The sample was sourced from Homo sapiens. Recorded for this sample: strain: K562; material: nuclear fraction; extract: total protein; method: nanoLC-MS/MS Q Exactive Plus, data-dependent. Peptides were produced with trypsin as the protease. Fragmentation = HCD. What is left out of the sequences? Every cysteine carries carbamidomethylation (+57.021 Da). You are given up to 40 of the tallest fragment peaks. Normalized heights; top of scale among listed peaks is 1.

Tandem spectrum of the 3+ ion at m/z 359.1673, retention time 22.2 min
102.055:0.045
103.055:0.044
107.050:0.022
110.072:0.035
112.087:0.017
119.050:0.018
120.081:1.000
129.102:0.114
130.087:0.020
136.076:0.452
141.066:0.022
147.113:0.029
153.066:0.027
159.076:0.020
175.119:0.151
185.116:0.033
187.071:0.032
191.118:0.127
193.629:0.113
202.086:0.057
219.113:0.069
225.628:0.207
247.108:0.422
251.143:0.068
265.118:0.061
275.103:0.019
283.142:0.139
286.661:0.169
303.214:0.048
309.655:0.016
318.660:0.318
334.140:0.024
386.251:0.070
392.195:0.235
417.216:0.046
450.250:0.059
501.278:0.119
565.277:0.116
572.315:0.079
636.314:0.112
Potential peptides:
1. EYFADM[+15.9949]KR	99%
Modified residues: oxidation on M6
Molecular formula: C47H70N12O15S
Monoisotopic mass: 1074.4804 Da
Error: -0.3 ppm
Protein match: DNA topoisomerase 2-alpha (TOP2A, P11388)
Organism: Homo sapiens
Precursor neutral mass: 1074.480 Da
Peak labels:
175.12,y1
303.21,y2
450.25,y3
225.63,y3^2
565.28,y4
283.14,y4^2
636.31,y5
318.66,y5^2
392.20,y6^2
386.25,y3-64
193.63,y3-64^2
501.28,y4-64
251.14,y4-64^2
572.32,y5-64
286.66,y5-64^2
309.66,y5-18^2
275.10,b2-18
102.06,a1
265.12,a2
159.08,internal-AD-28
187.07,internal-AD
191.12,internal-FA-28
219.11,internal-FA
334.14,internal-FAD
112.09,R-17 immonium
120.08,F immonium
136.08,Y immonium